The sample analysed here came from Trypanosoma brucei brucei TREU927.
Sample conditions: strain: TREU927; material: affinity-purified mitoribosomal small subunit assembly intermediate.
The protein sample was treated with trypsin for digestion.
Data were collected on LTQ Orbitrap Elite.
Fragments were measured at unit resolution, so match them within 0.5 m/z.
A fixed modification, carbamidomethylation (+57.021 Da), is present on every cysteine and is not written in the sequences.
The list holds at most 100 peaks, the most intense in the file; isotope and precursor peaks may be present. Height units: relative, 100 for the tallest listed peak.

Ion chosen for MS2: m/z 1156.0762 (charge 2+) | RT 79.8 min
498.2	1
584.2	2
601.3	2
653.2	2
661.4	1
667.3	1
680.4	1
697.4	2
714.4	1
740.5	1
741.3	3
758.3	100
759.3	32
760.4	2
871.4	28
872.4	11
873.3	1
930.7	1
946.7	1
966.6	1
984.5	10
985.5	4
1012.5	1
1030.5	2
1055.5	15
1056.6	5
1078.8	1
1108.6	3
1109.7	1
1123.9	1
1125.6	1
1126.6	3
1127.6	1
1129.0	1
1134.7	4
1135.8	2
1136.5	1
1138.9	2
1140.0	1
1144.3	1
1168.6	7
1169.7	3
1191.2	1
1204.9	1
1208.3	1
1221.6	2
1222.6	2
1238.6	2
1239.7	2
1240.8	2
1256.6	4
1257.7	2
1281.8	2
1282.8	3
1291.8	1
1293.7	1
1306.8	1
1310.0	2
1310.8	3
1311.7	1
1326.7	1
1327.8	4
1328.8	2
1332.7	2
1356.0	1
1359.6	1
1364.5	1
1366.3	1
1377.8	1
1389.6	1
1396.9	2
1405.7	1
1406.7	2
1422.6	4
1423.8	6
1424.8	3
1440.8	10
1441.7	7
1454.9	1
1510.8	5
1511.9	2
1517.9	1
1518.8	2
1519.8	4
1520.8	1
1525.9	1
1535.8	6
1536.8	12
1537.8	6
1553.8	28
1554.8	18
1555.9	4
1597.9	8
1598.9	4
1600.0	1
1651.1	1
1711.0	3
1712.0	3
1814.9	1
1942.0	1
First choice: SNEGNVLSGGDILALIPYYCR
Assignment confidence: 99%
Also possible: none found
Formula: C101H159N27O33S | Monoisotopic mass: 2310.1314 Da | Error: +2.8 ppm | Protein match: Kinetoplast polyadenylation/uridylation factor 1 (10C8.390, Q587F7) | Residues: 882-902 | Organism: Trypanosoma brucei | Precursor neutral mass: 2310.138 Da
Assigned peaks: 758.3 (y5), 759.3 (y5 M+1), 1553.8 (b16), 871.4 (y6), 1554.8 (b16 M+1), 1055.5 (y8), 1536.8 (b16-NH3), 872.4 (y6 M+1), 1440.8 (b15), 984.5 (y7), 1597.9 (y14), 1441.7 (b15 M+1), 1168.6 (y9), 1535.8 (b16-H2O), 1423.8 (b15-NH3), 1537.8 (b16-NH3 M+1), 1510.8 (y13), 1056.6 (y8 M+1), 1327.8 (b14), 1598.9 (y14 M+1), 985.5 (y7 M+1), 1422.6 (b15-H2O), 1256.6 (b13), 1169.7 (y9 M+1), 1126.6 (b12-NH3), 1712.0 (y15 M+1), 1711.0 (y15), 1424.8 (b15-NH3 M+1), 741.3 (y5-NH3), 1310.8 (b14-NH3), 1239.7 (b13-NH3), 1511.9 (y13 M+1), 1328.8 (b14 M+1), 1281.8 (y10), 1257.7 (b13 M+1), 1240.8 (b13-NH3 M+1), 1311.7 (b14-NH3 M+1), 1127.6 (b12-NH3 M+1)